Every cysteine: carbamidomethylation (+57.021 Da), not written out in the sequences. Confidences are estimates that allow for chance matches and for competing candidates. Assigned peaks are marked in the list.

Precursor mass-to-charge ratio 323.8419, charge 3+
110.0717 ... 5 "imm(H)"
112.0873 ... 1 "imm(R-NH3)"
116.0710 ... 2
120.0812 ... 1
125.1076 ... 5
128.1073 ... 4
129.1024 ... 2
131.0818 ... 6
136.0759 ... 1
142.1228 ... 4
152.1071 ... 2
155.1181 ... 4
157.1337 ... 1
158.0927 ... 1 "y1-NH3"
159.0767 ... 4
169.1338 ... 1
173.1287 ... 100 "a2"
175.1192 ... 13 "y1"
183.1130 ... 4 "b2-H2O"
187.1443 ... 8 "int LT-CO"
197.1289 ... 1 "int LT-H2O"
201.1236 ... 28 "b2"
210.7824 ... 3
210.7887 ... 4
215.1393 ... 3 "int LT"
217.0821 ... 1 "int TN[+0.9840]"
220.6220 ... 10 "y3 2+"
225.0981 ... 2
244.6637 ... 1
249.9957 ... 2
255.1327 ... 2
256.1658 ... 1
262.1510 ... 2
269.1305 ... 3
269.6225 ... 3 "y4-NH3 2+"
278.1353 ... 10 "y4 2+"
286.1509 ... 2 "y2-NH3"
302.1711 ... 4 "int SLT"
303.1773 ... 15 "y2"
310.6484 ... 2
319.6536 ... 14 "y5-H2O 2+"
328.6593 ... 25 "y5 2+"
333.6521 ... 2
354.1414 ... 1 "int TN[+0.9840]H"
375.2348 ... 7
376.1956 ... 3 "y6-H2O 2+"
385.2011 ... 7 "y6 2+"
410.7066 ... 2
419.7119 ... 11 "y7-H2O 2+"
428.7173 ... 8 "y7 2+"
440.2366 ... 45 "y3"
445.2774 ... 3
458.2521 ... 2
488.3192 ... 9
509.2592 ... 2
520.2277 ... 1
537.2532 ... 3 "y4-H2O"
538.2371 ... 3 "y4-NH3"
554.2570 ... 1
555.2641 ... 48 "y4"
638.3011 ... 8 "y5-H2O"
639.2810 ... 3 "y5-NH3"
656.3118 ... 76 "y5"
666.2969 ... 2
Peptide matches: {"LSLTN[+0.9840]HQR": 0.99}
PTMs: deamidation on N5; Molecular formula: C40H68N14O14; Precursor error: -0.1 ppm; Matched intensity: 84%; Bond coverage: 7 of 7; Residues the ladder does not order: none

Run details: The sample comes from Homo sapiens. Experimental condition: strain: U2OS; material: cells; method: Q Exactive HF; fraction: F2. Proteolysis was carried out with trypsin. Method used for fragmentation: HCD.